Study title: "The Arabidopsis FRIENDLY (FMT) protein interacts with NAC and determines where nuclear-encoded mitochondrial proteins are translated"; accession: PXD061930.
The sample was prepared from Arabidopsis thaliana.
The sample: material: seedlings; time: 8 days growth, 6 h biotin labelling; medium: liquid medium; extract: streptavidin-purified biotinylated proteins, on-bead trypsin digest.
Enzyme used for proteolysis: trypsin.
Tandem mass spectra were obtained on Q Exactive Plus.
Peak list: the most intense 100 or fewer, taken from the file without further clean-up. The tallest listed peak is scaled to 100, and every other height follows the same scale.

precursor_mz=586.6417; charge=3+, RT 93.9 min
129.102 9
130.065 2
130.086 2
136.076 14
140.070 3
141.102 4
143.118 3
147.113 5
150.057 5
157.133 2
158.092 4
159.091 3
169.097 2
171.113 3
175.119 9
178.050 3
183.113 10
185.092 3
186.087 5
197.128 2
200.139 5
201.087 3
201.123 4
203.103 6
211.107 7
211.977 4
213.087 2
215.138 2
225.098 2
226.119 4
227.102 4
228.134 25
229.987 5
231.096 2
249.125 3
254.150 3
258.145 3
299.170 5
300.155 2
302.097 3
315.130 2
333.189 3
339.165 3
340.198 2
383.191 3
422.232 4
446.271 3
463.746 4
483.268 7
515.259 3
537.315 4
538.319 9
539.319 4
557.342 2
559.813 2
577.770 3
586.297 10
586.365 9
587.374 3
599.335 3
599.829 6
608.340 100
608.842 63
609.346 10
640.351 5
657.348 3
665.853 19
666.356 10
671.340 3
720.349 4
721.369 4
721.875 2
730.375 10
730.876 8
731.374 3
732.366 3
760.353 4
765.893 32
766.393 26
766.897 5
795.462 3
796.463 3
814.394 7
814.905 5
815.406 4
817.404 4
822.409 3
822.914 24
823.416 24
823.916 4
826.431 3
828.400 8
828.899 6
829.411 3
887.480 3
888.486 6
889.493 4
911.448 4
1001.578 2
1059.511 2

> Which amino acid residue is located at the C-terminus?
Arginine, R.

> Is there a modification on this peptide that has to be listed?
No modification to report.

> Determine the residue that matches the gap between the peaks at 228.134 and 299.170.
Measured gap 71.036 versus residue mass 71.037: a match to alanine (A).

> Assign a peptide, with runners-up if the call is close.
1) INAEDPFKGFRPGPGR, probability 0.99

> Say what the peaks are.
158.092,y1-NH3
175.119,y1
185.092,internal DP-CO
186.087,internal NA
200.139,a2
201.087,internal AE
211.107,b2-NH3
213.087,internal DP
228.134,b2
299.170,b3
315.130,internal NAE
333.189,internal FKG
422.232,y8²⁺
483.268,y5
559.813,y10²⁺
599.829,y11-NH3²⁺
608.340,y11²⁺
608.842,y11²⁺ isotope
609.346,y11²⁺ 2nd isotope
665.853,y12²⁺
666.356,y12²⁺ isotope
721.369,y13-H2O²⁺
721.875,y13-H2O²⁺ isotope
730.375,y13²⁺
730.876,y13²⁺ isotope
731.374,y13²⁺ 2nd isotope
765.893,y14²⁺
766.393,y14²⁺ isotope
766.897,y14²⁺ 2nd isotope
814.394,y15-NH3²⁺
822.914,y15²⁺
823.416,y15²⁺ isotope
823.916,y15²⁺ 2nd isotope
826.431,y8-NH3